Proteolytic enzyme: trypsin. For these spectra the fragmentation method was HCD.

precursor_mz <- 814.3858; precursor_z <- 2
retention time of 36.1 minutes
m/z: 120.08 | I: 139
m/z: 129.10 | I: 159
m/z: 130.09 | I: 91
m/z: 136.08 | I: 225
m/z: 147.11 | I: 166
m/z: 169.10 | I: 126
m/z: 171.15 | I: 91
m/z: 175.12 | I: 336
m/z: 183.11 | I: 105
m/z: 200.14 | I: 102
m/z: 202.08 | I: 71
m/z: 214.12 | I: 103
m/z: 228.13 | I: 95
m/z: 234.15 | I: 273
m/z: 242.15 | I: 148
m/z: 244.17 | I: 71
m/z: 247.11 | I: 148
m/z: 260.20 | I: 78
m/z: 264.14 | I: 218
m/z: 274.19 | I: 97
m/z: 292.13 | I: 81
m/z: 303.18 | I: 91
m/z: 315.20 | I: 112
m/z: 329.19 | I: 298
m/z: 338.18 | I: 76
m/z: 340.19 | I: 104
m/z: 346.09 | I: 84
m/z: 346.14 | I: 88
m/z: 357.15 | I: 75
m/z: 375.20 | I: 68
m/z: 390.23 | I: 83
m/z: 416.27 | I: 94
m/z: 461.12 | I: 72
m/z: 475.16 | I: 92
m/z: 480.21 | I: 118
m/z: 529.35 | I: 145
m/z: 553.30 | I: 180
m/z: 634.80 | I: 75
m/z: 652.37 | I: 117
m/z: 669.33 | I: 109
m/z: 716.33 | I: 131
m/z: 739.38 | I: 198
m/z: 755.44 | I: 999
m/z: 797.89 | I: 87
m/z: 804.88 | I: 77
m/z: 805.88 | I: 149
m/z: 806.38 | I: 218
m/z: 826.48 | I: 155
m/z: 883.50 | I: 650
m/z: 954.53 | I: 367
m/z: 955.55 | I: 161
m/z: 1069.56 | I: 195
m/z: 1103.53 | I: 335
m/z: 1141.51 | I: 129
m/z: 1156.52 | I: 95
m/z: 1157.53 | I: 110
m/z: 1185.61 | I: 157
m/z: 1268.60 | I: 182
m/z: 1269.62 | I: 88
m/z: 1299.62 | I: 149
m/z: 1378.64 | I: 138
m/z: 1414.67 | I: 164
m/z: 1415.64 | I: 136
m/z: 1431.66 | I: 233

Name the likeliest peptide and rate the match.
VNDDDDAGAPELLQR
P(correct): 99%

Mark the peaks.
m/z 175.12: y1
m/z 214.12: b2
m/z 303.18: y2
m/z 340.19: int. PEL
m/z 346.09: int. DDD
m/z 416.27: y3
m/z 529.35: y4
m/z 755.44: y6
m/z 805.88: parent-17^2
m/z 806.38: parent-17^2 iso1
m/z 826.48: y7
m/z 883.50: y8
m/z 954.53: y9
m/z 1069.56: y10
m/z 1299.62: y12
m/z 1414.67: y13

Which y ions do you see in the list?
y1, y2, y3, y4, y6, y7, y8, y9, y10, y12 and y13.

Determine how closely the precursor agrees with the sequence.
m/z (calc) = 814.3815; error = +5.2 ppm.